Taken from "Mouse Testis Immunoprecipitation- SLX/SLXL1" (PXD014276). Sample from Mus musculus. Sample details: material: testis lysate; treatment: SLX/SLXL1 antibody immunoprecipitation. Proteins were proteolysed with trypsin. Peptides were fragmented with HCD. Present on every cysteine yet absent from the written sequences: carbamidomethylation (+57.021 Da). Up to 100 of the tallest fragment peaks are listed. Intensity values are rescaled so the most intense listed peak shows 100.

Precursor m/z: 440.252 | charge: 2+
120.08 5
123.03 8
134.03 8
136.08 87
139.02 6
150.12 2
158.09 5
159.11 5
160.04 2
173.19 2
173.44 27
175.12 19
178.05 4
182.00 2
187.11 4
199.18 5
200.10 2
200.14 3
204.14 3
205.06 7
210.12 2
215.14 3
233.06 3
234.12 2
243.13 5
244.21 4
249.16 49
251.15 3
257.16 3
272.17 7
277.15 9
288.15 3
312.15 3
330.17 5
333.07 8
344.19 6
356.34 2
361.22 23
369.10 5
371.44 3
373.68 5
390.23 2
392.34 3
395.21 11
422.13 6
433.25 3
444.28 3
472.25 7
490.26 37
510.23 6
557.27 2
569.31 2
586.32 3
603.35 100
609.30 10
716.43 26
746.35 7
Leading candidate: YLIESVR, 99%
Modified residues: none
Calculated mass: 878.4862 Da
Share of listed intensity explained: 68%
Protein: Progesterone immunomodulatory binding factor 1 (Pibf1, E9Q6K3)
Organism: Mus musculus
Order taken from the database: S5-V6
Ions assigned:
175.12  y1
361.22  y3
490.26  y4
603.35  y5
716.43  y6
277.15  b2
158.09  y1-NH3
257.16  y2-NH3
344.19  y3-NH3
472.25  y4-H2O
586.32  y5-NH3
249.16  a2
159.11  int(SV-CO)
187.11  int(SV)
215.14  int(IE-CO)
243.13  int(IE)
312.15  int(IES-H2O)
330.17  int(IES)
136.08  imm. Y